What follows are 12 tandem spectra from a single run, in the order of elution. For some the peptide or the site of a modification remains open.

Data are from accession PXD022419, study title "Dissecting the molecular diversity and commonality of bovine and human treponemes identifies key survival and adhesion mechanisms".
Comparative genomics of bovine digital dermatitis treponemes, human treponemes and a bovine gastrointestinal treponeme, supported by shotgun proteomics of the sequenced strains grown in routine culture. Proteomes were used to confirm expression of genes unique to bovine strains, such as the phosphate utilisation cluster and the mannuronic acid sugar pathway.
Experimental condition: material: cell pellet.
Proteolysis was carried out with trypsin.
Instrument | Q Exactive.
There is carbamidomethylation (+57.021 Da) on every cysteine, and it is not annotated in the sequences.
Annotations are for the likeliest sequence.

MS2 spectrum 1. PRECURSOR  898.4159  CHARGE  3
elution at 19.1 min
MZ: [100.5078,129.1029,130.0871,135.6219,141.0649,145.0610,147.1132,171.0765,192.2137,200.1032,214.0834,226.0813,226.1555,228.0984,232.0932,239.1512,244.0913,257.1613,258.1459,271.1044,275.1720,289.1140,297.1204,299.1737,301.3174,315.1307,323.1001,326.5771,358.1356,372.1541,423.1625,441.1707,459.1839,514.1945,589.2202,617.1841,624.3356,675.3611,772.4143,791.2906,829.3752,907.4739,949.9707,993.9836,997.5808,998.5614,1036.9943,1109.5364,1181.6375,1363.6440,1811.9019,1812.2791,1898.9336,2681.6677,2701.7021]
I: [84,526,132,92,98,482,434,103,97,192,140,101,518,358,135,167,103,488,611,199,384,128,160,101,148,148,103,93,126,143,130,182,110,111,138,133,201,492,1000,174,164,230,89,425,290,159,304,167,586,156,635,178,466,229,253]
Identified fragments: 147.1132 y1 | 275.1720 y2 | 675.3611 y6 | 772.4143 y7 | 997.5808 y9 | 1181.6375 y11 | 1811.9019 y20 | 1898.9336 y21 | 949.9707 y21²⁺ | 1036.9943 y23²⁺ | 145.0610 b2 | 129.1029 y1-H2O | 130.0871 y1-NH3 | 257.1613 y2-H2O | 258.1459 y2-NH3 | 228.0984 b3-H2O | 315.1307 b4-H2O | 372.1541 b5-H2O | 459.1839 b6-H2O | 214.0834 int. SGS-H2O | 226.1555 int. PK | 232.0932 int. SGS | 289.1140 int. SGSG | 299.1737 int. AVQ | 624.3356 int. PKPTEA
Proposed peptide: SGTSGSGSSSSGGSGGSGGNPSPKPTEAVQK
Match confidence: 90%
Order not shown by the fragments: S1-G2, T3-S8, G12-N20, P21-S22, P23-K24, T26-V29

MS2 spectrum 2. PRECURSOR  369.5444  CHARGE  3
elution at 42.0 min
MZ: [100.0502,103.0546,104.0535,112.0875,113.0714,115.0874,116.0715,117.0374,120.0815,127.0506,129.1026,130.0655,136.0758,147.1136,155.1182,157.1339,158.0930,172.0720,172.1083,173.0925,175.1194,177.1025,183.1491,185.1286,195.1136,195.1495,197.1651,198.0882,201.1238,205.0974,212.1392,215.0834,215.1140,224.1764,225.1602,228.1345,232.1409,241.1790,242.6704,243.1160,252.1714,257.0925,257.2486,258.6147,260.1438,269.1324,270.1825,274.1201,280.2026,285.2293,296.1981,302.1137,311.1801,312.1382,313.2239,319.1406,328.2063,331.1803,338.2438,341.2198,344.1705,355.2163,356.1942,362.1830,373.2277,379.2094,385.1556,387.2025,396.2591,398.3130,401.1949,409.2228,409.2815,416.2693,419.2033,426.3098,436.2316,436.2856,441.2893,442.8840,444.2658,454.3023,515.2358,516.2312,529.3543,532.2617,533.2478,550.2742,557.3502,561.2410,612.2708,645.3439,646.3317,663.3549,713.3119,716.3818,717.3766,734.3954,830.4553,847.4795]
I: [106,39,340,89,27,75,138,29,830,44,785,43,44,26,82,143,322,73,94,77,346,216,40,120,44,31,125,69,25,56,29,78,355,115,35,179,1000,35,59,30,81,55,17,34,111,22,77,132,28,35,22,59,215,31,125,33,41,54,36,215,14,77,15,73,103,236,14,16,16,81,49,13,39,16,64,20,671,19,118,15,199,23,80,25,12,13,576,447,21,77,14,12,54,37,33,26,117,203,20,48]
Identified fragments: 175.1194 y1 | 232.1409 y2 | 379.2094 y3 | 436.2316 y4 | 550.2742 y5 | 663.3549 y6 | 734.3954 y7 | 847.4795 y8 | 260.1438 b2 | 373.2277 b3 | 444.2658 b4 | 557.3502 b5 | 158.0930 y1-NH3 | 215.1140 y2-NH3 | 362.1830 y3-NH3 | 419.2033 y4-NH3 | 533.2478 y5-NH3 | 646.3317 y6-NH3 | 717.3766 y7-NH3 | 830.4553 y8-NH3 | 243.1160 b2-NH3 | 355.2163 b3-H2O | 416.2693 a4 | 529.3543 a5 | 157.1339 int. IA-CO | 172.0720 int. NG | 177.1025 int. GF-CO | 185.1286 int. IA | 205.0974 int. GF | 228.1345 int. IN | 313.2239 int. KIA | 319.1406 int. NGF | 356.1942 int. AING | 426.3098 int. KIAI | 104.0535 Imm-M | 112.0875 Imm-R-NH3 | 120.0815 Imm-F
Proposed peptide: MKIAINGFGR
Match confidence: 99%
Order not shown by the fragments: M1-K2

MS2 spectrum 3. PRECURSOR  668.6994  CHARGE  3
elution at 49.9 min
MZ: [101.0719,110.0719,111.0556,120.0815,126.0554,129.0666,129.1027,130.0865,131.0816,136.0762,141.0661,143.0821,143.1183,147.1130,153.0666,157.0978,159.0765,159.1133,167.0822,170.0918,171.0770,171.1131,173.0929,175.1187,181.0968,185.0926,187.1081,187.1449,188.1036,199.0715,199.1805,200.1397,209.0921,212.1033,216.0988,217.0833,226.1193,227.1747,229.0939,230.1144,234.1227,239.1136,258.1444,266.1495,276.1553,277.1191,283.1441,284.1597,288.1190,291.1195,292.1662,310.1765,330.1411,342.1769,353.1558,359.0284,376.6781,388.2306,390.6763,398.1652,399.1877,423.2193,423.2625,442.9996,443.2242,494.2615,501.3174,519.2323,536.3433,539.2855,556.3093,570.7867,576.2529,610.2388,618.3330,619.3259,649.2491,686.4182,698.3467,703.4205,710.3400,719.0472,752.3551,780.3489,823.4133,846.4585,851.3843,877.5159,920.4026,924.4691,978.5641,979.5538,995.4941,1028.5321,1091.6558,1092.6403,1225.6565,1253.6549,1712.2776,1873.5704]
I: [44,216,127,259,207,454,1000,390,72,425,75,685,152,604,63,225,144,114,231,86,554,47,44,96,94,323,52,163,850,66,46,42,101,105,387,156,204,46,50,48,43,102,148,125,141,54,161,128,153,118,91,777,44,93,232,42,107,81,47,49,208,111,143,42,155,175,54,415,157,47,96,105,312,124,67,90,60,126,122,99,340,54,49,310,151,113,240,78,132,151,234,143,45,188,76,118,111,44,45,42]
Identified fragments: 147.1130 y1 | 310.1765 y2 | 423.2625 y3 | 536.3433 y4 | 877.5159 y7 | 978.5641 y8 | 1091.6558 y9 | 846.4585 y15²⁺ | 216.0988 b2 | 129.1027 y1-H2O | 130.0865 y1-NH3 | 292.1662 y2-H2O | 199.0715 b2-NH3 | 188.1036 a2 | 266.1495 int. PSV-H2O | 284.1597 int. PSV | 330.1411 int. TNN | 342.1769 int. NNL | 399.1877 int. PSVD | 443.2242 int. ITNN | 136.0762 Imm-Y
Proposed peptide: NTPSVDGNKITNNLLIYK
Match confidence: 99%
Order not shown by the fragments: N1-T2, S4-K9, N12-L14
Likely co-fragmented peptide: HTNPCGIASAATLSEAFEK (3+), giving 239.1136 b2 | 276.1553 y2 | 353.1558 b3 | 494.2615 y4 | 610.2388 b5 | 710.3400 y6 | 780.3489 b7 | 851.3843 b8 | 924.4691 y8

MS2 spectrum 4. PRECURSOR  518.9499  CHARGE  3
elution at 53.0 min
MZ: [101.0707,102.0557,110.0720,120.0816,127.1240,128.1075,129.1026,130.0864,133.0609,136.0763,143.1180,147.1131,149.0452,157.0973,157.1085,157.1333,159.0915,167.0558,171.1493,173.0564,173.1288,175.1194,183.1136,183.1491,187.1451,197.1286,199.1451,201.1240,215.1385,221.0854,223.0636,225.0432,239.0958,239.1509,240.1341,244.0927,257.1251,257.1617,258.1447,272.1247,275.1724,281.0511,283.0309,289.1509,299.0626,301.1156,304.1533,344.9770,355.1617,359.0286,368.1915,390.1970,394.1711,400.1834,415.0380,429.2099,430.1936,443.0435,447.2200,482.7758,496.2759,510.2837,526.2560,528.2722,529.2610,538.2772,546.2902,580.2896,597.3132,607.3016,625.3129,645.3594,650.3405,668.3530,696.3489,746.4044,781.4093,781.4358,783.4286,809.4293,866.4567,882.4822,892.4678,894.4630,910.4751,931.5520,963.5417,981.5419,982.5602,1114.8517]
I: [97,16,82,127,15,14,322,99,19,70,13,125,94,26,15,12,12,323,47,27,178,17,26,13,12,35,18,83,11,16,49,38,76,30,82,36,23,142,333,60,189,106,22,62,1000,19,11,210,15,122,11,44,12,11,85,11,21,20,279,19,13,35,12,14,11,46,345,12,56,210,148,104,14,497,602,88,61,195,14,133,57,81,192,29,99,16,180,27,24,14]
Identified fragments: 147.1131 y1 | 275.1724 y2 | 390.1970 y3 | 447.2200 y4 | 546.2902 y5 | 645.3594 y6 | 746.4044 y7 | 538.2772 b4 | 625.3129 b5 | 696.3489 b6 | 809.4293 b7 | 910.4751 b8 | 129.1026 y1-H2O | 130.0864 y1-NH3 | 257.1617 y2-H2O | 258.1447 y2-NH3 | 429.2099 y4-H2O | 430.1936 y4-NH3 | 528.2722 y5-H2O | 529.2610 y5-NH3 | 607.3016 b5-H2O | 304.1533 b5-H2O²⁺ | 892.4678 b8-H2O | 496.2759 b9-H2O²⁺ | 510.2837 a4 | 597.3132 a5 | 668.3530 a6 | 781.4358 a7 | 882.4822 a8 | 272.1247 int. VGD | 301.1156 int. GDQ | 400.1834 int. VGDQ | 101.0707 Imm-Q | 120.0816 Imm-F
Proposed peptide: RFSFSALTVVGDQK
Match confidence: 99%
Order not shown by the fragments: R1-F4

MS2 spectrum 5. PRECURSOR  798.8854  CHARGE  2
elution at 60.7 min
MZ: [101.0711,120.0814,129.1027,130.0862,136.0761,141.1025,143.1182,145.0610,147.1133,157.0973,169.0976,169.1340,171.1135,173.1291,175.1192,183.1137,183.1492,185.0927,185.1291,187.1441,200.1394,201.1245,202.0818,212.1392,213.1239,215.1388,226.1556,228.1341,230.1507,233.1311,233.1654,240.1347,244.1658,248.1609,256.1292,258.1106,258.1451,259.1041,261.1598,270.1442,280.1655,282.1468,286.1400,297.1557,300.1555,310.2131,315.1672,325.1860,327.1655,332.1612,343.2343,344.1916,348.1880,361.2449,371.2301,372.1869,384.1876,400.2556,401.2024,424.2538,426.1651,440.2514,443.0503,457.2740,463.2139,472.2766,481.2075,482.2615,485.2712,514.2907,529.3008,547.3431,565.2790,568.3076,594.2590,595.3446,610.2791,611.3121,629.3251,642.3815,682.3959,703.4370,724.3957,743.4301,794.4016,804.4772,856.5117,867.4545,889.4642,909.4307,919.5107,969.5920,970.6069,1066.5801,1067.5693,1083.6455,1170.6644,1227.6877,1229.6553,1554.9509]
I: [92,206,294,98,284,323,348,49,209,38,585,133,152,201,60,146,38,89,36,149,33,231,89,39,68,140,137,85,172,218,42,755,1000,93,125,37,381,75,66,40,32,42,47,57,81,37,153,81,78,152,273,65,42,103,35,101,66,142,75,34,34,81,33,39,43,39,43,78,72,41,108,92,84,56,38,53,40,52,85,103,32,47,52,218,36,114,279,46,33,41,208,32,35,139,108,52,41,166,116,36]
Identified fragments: 147.1133 y1 | 348.1880 y3 | 463.2139 y4 | 610.2791 y5 | 794.4016 y7 | 909.4307 y8 | 129.1027 y1-H2O | 130.0862 y1-NH3 | 325.1860 b3-CH4SO | 233.1311 a2 | 101.0711 Imm-Q | 120.0814 Imm-F
Proposed peptide: M[Oxidation]LQEAVDALFDNSK
Match confidence: 90%
Order not shown by the fragments: M1-V6, A8-L9, N12-S13
Likely co-fragmented peptide: ISGIGSNILTIEGVPK (2+), giving 201.1245 b2 | 244.1658 y2 | 258.1451 b3 | 343.2343 y3 | 371.2301 b4 | 400.2556 y4 | 529.3008 y5 | 629.3251 b7 | 642.3815 y6 | 743.4301 y7 | 856.5117 y8 | 969.5920 y9 | 1083.6455 y10 | 1170.6644 y11 | 1227.6877 y12

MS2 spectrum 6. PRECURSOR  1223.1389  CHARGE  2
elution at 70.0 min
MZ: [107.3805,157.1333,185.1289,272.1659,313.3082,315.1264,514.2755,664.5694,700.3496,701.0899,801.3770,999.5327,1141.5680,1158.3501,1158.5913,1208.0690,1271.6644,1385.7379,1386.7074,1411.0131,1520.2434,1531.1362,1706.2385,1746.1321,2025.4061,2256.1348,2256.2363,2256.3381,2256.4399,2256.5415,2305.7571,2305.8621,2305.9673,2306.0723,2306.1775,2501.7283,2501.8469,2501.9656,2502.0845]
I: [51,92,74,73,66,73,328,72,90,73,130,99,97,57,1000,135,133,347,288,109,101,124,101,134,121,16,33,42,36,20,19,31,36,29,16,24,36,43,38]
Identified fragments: 514.2755 y5 | 700.3496 y7 | 801.3770 y8 | 1158.5913 y11 | 1271.6644 y12 | 1385.7379 y13 | 185.1289 b2 | 1141.5680 y11-NH3 | 157.1333 a2
Proposed peptide: IALSSSASTEINLPFITADANGPR
Match confidence: 90%
Source protein: Chaperone protein DnaK (dnaK, A0A0B7GVT9); Position in protein: 265-288; Order not shown by the fragments: I1-A2, L3-I11, P14-I16, A18-D19, A20-R24

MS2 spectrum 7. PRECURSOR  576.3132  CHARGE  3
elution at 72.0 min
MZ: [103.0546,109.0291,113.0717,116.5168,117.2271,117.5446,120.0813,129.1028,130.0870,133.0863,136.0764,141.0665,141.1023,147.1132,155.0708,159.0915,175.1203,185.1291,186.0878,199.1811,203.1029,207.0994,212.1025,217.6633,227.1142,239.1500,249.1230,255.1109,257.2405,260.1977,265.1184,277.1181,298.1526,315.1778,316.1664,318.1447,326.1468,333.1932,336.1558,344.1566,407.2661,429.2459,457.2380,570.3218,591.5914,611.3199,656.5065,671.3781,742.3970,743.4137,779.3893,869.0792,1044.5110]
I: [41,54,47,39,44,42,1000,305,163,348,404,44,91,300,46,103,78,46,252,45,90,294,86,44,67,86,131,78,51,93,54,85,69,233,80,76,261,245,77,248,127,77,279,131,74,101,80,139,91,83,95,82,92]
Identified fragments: 147.1132 y1 | 260.1977 y2 | 407.2661 y3 | 671.3781 y5 | 1044.5110 y10 | 186.0878 b2 | 344.1566 b4 | 457.2380 b5 | 570.3218 b6 | 129.1028 y1-H2O | 130.0870 y1-NH3 | 255.1109 b3-H2O | 326.1468 b4-H2O | 429.2459 a5 | 185.1291 int. AL | 249.1230 int. TF | 265.1184 int. YT | 318.1447 int. AYT-H2O | 336.1558 int. AYT | 120.0813 Imm-F | 136.0764 Imm-Y
Proposed peptide: NASALIIGGGMAYTFLK
Match confidence: 99%
Source protein: Phosphoglycerate kinase (pgk, A0A0B7GTT2); Position in protein: 234-250; Order not shown by the fragments: N1-A2, S3-A4, G8-A12, Y13-T14

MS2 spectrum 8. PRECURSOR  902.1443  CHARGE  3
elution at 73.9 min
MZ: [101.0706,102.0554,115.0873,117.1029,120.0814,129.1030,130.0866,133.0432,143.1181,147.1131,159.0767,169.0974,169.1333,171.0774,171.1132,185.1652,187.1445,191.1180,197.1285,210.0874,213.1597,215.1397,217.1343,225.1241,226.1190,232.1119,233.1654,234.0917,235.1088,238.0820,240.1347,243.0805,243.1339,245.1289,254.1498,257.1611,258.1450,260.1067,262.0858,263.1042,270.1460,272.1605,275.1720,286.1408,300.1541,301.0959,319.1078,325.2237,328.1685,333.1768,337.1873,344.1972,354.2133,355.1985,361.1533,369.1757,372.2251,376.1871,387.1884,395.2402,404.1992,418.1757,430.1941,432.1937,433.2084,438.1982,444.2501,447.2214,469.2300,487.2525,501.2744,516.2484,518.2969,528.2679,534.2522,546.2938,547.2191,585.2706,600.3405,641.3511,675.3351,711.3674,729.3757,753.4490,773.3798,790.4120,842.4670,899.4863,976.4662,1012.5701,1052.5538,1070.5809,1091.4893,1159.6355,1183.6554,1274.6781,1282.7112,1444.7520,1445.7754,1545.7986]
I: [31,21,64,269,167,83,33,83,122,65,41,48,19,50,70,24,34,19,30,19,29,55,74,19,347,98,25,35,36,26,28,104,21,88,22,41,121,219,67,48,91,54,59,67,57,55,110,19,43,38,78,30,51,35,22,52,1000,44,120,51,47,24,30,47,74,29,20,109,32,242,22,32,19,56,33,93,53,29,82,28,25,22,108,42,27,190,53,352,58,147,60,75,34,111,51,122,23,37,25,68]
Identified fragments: 147.1131 y1 | 333.1768 y3 | 447.2214 y4 | 546.2938 y5 | 790.4120 y7 | 976.4662 y9 | 1091.4893 y10 | 215.1397 b2 | 528.2679 b5 | 1070.5809 b10 | 1183.6554 b11 | 1282.7112 b12 | 129.1030 y1-H2O | 130.0866 y1-NH3 | 258.1450 y2-H2O | 430.1941 y4-NH3 | 675.3351 y6-H2O | 773.3798 y7-NH3 | 387.1884 y7-NH3²⁺ | 197.1285 b2-H2O | 1052.5538 b10-H2O | 187.1445 a2 | 102.0554 Imm-E | 120.0814 Imm-F
Proposed peptide: ITSEPVKDLSLVLAFDGEPFVNGEK
Match confidence: 99%
Order not shown by the fragments: I1-T2, S3-P5, V6-S10, L13-F15, G17-E18, P19-F20, G23-E24
Likely co-fragmented peptide: VCTGLDFLGLEIDPQK (2+), giving 260.1067 b2 | 275.1720 y2 | 361.1533 b3 | 372.2251 y3 | 418.1757 b4 | 487.2525 y4 | 600.3405 y5 | 729.3757 y6 | 842.4670 y7 | 899.4863 y8 | 1012.5701 y9 | 1159.6355 y10

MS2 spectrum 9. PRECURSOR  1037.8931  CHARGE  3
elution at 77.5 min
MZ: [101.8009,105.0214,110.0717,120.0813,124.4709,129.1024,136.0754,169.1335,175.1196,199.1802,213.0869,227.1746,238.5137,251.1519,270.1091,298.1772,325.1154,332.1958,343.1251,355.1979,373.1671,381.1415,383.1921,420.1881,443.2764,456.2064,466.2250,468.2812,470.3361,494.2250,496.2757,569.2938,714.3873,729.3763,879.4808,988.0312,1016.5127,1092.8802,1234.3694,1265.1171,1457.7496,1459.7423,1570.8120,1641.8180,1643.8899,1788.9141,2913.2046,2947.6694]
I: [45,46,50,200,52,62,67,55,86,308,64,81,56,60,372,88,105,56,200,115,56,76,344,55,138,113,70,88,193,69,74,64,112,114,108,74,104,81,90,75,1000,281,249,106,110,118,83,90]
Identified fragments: 175.1196 y1 | 879.4808 y8 | 1016.5127 y9 | 1457.7496 y14 | 729.3763 y14²⁺ | 1570.8120 y15 | 1788.9141 y17 | 227.1746 b2 | 569.2938 b6-H2O | 199.1802 a2 | 270.1091 int. PGD | 298.1772 int. LPS | 332.1958 int. LFA | 383.1921 int. PGDI | 496.2757 int. PGDIL | 110.0717 Imm-H | 120.0813 Imm-F
Proposed peptide: IIDGSTIQPGDILFALPSSGLHSNGFSLVR
Match confidence: 60%

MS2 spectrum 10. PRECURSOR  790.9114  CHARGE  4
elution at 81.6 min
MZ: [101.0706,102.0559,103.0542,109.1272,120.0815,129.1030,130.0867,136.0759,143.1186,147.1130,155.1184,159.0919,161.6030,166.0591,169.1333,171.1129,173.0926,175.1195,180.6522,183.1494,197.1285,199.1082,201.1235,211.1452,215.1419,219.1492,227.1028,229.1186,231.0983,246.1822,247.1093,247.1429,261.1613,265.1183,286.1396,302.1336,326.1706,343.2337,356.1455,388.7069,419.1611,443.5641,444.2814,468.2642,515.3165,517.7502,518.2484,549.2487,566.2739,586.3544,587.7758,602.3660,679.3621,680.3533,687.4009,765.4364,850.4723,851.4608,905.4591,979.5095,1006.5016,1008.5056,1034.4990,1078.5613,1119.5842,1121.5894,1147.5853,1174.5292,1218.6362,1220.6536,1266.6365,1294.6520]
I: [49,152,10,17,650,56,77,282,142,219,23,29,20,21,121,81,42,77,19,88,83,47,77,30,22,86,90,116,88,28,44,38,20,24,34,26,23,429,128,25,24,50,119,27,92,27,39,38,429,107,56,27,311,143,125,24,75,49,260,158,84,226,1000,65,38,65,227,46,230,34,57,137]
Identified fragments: 175.1195 y1 | 602.3660 y5 | 765.4364 y6 | 1008.5056 y9 | 1121.5894 y10 | 1218.6362 y11 | 1174.5292 b10 | 587.7758 b10²⁺ | 101.0706 Imm-Q | 102.0559 Imm-E | 136.0759 Imm-Y
Proposed peptide: KHTEYTEAVDIITEALQPLGGEYVNTIR
Match confidence: 85%
Source protein: Oligopeptidase F (pepF, A0A0B7GXV6); Position in protein: 322-349; Order not shown by the fragments: K1-D10, I11-Q17, G20-E22, V24-I27
Likely co-fragmented peptide: RFFDLPEEIFVEYTAATPVK (3+), giving 147.1130 y1 | 246.1822 y2 | 343.2337 y3 | 444.2814 y4 | 515.3165 y5 | 566.2739 b4 | 586.3544 y6 | 687.4009 y7 | 979.5095 y9 | 1034.4990 b8 | 1294.6520 b10

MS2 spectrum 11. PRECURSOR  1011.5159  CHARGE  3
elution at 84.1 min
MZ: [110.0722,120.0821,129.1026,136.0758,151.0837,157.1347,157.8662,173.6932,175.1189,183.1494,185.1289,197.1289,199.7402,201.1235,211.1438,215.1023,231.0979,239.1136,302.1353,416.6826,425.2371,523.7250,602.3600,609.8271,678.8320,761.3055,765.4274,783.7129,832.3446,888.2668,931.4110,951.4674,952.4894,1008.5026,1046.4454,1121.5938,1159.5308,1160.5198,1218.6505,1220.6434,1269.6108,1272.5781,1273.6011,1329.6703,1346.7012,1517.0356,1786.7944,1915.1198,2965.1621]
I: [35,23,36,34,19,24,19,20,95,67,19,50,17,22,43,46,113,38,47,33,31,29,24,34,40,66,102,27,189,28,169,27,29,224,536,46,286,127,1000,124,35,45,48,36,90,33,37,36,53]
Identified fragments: 175.1189 y1 | 602.3600 y5 | 765.4274 y6 | 1008.5026 y9 | 1121.5938 y10 | 1218.6505 y11 | 609.8271 y11²⁺ | 1346.7012 y12 | 239.1136 b2 | 761.3055 b6 | 832.3446 b7 | 416.6826 b7²⁺ | 931.4110 b8 | 1046.4454 b9 | 523.7250 b9²⁺ | 1159.5308 b10 | 1329.6703 y12-NH3 | 157.1347 int. AL-CO | 183.1494 int. PL-CO | 185.1289 int. AL | 211.1438 int. PL | 215.1023 int. VD | 231.0979 int. TE | 302.1353 int. TEA | 110.0722 Imm-H | 136.0758 Imm-Y
Proposed peptide: HTEYTEAVDIITEALQPLGGEYVNTIR
Match confidence: 99%
Source protein: Oligopeptidase F (pepF, A0A0B7GXV6); Position in protein: 323-349; Order not shown by the fragments: H1-T2, E3-E6, I11-L15, G19-E21, V23-I26

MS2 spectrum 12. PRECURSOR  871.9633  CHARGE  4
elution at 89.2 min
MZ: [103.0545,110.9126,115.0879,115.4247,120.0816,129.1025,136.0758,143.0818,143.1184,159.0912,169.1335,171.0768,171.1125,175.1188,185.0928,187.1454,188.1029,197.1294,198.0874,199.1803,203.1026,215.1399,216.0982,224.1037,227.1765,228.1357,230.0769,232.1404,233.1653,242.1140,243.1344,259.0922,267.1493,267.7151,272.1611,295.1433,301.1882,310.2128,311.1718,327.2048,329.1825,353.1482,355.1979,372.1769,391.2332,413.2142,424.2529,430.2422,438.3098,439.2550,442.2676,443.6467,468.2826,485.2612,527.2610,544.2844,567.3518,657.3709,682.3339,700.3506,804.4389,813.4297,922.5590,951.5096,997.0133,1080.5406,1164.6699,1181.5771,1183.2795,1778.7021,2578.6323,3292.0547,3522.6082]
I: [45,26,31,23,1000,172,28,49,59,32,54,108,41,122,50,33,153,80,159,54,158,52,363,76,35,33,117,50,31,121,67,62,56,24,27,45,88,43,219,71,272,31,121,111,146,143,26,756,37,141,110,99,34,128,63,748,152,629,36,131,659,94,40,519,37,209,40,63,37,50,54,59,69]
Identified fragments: 175.1188 y1 | 232.1404 y2 | 430.2422 y4 | 544.2844 y5 | 657.3709 y6 | 804.4389 y7 | 951.5096 y8 | 1080.5406 y9 | 216.0982 b2 | 329.1825 b3 | 442.2676 b4 | 700.3506 b6 | 813.4297 b7 | 413.2142 y4-NH3 | 527.2610 y5-NH3 | 198.0874 b2-H2O | 311.1718 b3-H2O | 424.2529 b4-H2O | 682.3339 b6-H2O | 188.1029 a2 | 301.1882 a3 | 143.1184 int. GL-CO | 169.1335 int. PV-CO | 171.1125 int. GL | 185.0928 int. PS | 187.1454 int. TL-CO | 197.1294 int. PV | 199.1803 int. LI-CO | 215.1399 int. TL | 224.1037 int. PSG-H2O | 227.1765 int. LI | 228.1357 int. IN | 230.0769 int. DN | 242.1140 int. PSG | 243.1344 int. IE | 259.0922 int. EE | 267.1493 int. FF-CO | 295.1433 int. FF | 310.2128 int. PVL | 355.1979 int. PSGL | 372.1769 int. IEE | 438.3098 int. IKPV | 439.2550 int. PVLE | 468.2826 int. PSGLL | 485.2612 int. LIEE | 120.0816 Imm-F
Proposed peptide: NTLIEEIIKPVLEPSGLLDNDTEFFINPTGR
Match confidence: 90%
Source protein: S-adenosylmethionine synthase (metK, A0A0B7GQP7); Position in protein: 207-237; Order not shown by the fragments: N1-T2, I8-T22, P28-T29